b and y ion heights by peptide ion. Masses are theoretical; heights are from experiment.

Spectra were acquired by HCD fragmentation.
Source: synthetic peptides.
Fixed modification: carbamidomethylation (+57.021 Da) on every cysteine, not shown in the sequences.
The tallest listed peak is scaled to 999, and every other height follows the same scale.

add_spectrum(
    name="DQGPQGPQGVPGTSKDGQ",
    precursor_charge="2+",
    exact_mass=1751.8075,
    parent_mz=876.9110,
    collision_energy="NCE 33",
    peak_mz=[147.076, 244.093, 301.114, 319.125, 398.167, 447.220, 526.226, 534.252, 583.247, 585.791, 635.299, 692.321, 726.857, 755.368, 789.374, 865.380, 888.442, 945.464, 964.448, 1170.575, 1227.596],
    relInt=[20, 80, 70, 20, 50, 100, 30, 90, 60, 10, 40, 50, 50, 40, 999, 20, 30, 40, 40, 40, 40],
    label=["y(1)", "b(2)", "b(3)", "y(3)", "b(4)", "y(4)", "b(5)", "y(5)", "b(6)", "y(12)^2", "y(6)", "y(7)", "y(15)^2", "y(16)^2", "y(8)", "b(9)", "y(9)", "y(10)", "b(10)", "y(12)", "y(13)"]
)

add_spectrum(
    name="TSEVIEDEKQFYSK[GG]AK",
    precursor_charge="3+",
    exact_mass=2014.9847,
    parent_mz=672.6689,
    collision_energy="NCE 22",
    peak_mz=[147.113, 189.087, 218.150, 318.130, 355.695, 417.198, 429.229, 460.288, 493.259, 530.282, 547.320, 557.306, 580.278, 621.828, 653.812, 659.325, 679.341, 710.383, 735.343, 743.862, 774.352, 800.404, 849.938, 857.452, 899.928, 903.394, 914.460, 957.976, 985.510, 1031.489, 1159.548, 1306.616],
    relInt=[10, 310, 30, 250, 30, 260, 30, 30, 20, 80, 150, 30, 50, 110, 40, 20, 150, 180, 70, 519, 20, 999, 599, 90, 10, 20, 819, 180, 40, 20, 40, 20],
    label=["y(1)", "b(2)", "y(2)", "b(3)", "y(5)^2", "b(4)", "y(6)^2", "y(3)", "y(7)^2", "b(5)", "y(4)", "y(8)^2", "b(10)^2", "y(9)^2", "b(11)^2", "b(6)", "y(10)^2", "y(5)", "b(12)^2", "y(11)^2", "b(7)", "y(12)^2", "y(13)^2", "y(6)", "b(14)^2", "b(8)", "y(14)^2", "y(15)^2", "y(7)", "b(9)", "b(10)", "b(11)"]
)

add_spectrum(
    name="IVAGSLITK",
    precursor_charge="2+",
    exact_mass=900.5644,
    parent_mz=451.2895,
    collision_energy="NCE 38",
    peak_mz=[147.113, 213.160, 248.160, 361.245, 428.250, 474.329, 541.334, 561.361, 618.382, 689.419, 788.488],
    relInt=[230, 490, 879, 490, 120, 110, 20, 90, 290, 999, 220],
    label=["y(1)", "b(2)", "y(2)", "y(3)", "b(5)", "y(4)", "b(6)", "y(5)", "y(6)", "y(7)", "y(8)"]
)